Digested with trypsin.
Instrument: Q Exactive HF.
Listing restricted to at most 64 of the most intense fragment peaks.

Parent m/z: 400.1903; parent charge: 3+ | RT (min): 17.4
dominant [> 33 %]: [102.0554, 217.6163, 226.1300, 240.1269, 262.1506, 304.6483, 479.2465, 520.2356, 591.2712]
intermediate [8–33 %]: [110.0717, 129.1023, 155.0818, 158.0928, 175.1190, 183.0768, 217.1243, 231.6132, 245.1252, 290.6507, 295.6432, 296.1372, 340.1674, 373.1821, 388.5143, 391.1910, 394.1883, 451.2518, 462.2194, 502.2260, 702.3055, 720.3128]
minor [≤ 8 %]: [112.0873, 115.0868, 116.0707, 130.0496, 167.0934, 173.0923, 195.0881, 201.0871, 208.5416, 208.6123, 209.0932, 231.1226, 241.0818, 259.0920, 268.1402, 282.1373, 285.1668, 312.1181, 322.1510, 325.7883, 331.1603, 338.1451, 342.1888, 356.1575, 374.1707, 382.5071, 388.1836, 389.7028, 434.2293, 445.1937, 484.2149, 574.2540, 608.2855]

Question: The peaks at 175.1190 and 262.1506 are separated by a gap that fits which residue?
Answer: The gap equals 87.0316 and corresponds to serine (S), which has a residue mass of 87.0320.

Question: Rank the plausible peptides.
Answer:
- QRGHEAEESR (very strong)

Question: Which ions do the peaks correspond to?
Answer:
102.0554 → immonium E
110.0717 → immonium H
112.0873 → immonium R-NH3
158.0928 → y1-NH3
167.0934 → internal GH-CO
173.0923 → internal EA-CO
175.1190 → y1
183.0768 → internal EA-H2O
195.0881 → internal GH
201.0871 → internal EA
231.1226 → b4-H2O 2+
231.6132 → b4-NH3 2+
240.1269 → b4 2+
241.0818 → internal EE-H2O
245.1252 → y2-NH3
259.0920 → internal EE
262.1506 → y2
268.1402 → b2-NH3
285.1668 → b2
295.6432 → b5-H2O 2+
296.1372 → y5 2+
304.6483 → b5 2+
331.1603 → b6-H2O 2+
338.1451 → internal HEA
340.1674 → b6 2+
342.1888 → b3
373.1821 → y3-H2O
374.1707 → y3-NH3
391.1910 → y3
394.1883 → parent-H2O 3+
451.2518 → a4
462.2194 → b4-NH3
479.2465 → b4
502.2260 → y4-H2O
520.2356 → y4
574.2540 → y5-NH3
591.2712 → y5
608.2855 → b5
702.3055 → y6-H2O
720.3128 → y6